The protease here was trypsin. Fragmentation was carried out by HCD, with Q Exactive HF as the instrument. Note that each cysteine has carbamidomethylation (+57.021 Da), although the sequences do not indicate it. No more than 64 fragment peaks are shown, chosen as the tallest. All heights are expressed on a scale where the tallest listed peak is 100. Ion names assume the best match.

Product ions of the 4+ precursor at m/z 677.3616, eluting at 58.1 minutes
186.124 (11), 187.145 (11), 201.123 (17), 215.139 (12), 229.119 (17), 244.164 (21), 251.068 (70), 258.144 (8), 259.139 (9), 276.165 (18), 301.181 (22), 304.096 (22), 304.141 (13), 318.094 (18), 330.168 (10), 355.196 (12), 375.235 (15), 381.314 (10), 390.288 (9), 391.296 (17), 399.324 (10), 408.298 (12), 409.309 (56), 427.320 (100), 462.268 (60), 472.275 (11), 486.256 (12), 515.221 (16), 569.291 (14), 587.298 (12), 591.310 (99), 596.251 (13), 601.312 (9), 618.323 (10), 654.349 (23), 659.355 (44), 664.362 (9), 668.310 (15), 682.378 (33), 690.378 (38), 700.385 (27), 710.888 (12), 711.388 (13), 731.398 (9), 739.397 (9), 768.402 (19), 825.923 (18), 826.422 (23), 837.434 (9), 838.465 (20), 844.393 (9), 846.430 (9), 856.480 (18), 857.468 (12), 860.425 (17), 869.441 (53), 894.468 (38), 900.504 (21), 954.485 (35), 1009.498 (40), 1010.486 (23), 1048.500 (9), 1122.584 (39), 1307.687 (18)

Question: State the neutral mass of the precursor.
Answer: Take the m/z, subtract 1.00728, multiply what remains by 4, and you get 2705.417 Da.

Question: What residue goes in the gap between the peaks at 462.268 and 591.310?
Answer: The residue mass of glutamate (E) is 129.043, which matches the gap of 129.042.

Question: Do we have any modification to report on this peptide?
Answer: No modification to report.

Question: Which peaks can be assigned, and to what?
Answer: 276.17: y2 +TR, 375.24: y3 +V, 462.27: y4 +S, 591.31: y5 +E, 690.38: y6 +V, 837.43: y7 +F, 894.47: y8 +G, 1009.50: y9 +D, 1122.58: y10 +L, 1307.69: y12 +GK, 654.35: y12^2, 710.89: y13^2 +L, 768.40: y14^2 +D, 825.92: y15^2 +D, 869.44: y16^2 +S, 954.49: y18^2 +GL, 258.14: b3 +VGT, 486.26: b5 +LD, 587.30: b6 +T, 700.39: b7 +L, 856.48: b9 +VG, 259.14: y2-NH3, 860.43: y16-H2O^2, 569.29: b6-H2O, 682.38: b7-H2O, 838.47: b9-H2O, 186.12: int. GK, 187.15: int. TL-CO, 201.12: int. LS, 215.14: int. TL, 229.12: int. LD, 318.09: int. SDD, 330.17: int. TLD, 711.39: y13^2 isotope, 826.42: y15^2 isotope

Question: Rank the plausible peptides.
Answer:
#1 VGTLDTLVGLSDDLGKLDGFVESVTR - confident

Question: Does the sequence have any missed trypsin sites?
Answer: The chain stayed uncut after K16, which makes 1.

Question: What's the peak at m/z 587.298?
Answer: What appears at m/z 587.298 is b6, namely the first 6 residues (VGTLDT), charge 1+.

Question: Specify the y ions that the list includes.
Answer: y2, y3, y4, y5, y6, y7, y8, y9, y10, y12, y13, y14, y15, y16 and y18.